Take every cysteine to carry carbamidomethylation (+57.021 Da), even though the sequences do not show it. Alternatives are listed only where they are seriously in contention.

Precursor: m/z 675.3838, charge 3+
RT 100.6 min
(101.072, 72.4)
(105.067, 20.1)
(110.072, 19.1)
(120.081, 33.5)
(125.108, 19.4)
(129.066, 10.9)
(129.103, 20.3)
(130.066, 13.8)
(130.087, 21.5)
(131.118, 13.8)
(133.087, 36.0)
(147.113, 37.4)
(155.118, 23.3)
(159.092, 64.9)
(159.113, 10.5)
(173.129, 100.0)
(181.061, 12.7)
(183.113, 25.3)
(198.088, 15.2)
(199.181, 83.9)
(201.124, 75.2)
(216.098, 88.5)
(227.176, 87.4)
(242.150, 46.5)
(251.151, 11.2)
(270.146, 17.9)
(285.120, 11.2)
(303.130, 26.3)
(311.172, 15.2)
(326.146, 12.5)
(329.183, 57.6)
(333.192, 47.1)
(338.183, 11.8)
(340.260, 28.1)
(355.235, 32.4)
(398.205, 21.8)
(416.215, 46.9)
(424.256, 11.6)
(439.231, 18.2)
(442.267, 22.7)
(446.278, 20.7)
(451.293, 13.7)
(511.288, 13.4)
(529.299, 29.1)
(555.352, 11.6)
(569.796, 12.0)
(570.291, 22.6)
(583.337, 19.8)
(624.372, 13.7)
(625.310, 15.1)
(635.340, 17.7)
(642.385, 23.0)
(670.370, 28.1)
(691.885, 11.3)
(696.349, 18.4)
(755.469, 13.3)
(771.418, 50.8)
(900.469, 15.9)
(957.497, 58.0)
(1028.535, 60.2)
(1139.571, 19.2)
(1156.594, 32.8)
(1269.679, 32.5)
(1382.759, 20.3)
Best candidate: LSSQLILLQAWTSHLWK
Probability: 99%
Molecular formula: C96H150N24O24 | Monoisotopic mass: 2023.1255 Da | Error: +2.0 ppm | Backbone bonds with an ion: 14 of 16 | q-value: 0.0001 | Protein: ER membrane protein complex subunit 1 (EMC1, Q8N766) | Location: 488-504 | Residues whose order the peaks leave open: L1-S2, S3-Q4
Fragment annotation: 101.072 (imm. Q), 110.072 (imm. H), 129.103 (y1-18), 130.087 (y1-17), 147.113 (y1), 159.092 (imm. W), 173.129 (a2), 183.113 (b2-18), 198.088 (internal SQ-18), 199.181 (internal LI-28), 201.124 (b2), 216.098 (internal SQ), 227.176 (internal LI), 242.150 (internal QL), 251.151 (internal HL), 270.146 (b3-18), 285.120 (internal SSQ-18), 303.130 (internal SSQ), 311.172 (internal SQL-18), 326.146 (internal TSH), 329.183 (internal SQL), 333.192 (y2), 338.183 (internal SHL), 340.260 (internal LIL), 355.235 (internal QLI), 398.205 (b4-18), 416.215 (b4), 439.231 (internal TSHL), 442.267 (internal SQLI), 446.278 (y3), 511.288 (b5-18), 529.299 (b5), 569.796 (y9-18(2+)), 570.291 (y9-17(2+)), 583.337 (y4), 624.372 (b6-18), 635.340 (y10(2+)), 642.385 (b6), 670.370 (y5), 691.885 (y11(2+)), 755.469 (b7), 771.418 (y6), 957.497 (y7), 1028.535 (y8), 1139.571 (y9-17), 1156.594 (y9), 1269.679 (y10), 1382.759 (y11)

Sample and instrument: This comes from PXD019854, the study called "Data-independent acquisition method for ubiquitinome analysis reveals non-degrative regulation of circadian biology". The sample comes from Homo sapiens. The sample: strain: U2OS; material: cells; treatment: MG132 (proteasome inhibitor); dose: 10 µM; time: 4 h; medium: DMEM with 10% fetal bovine serum; extract: diGly (K-ε-GG) antibody enrichment; fraction: pool P1. Protein cleavage by trypsin. Instrument = Q Exactive; fragmentation = HCD.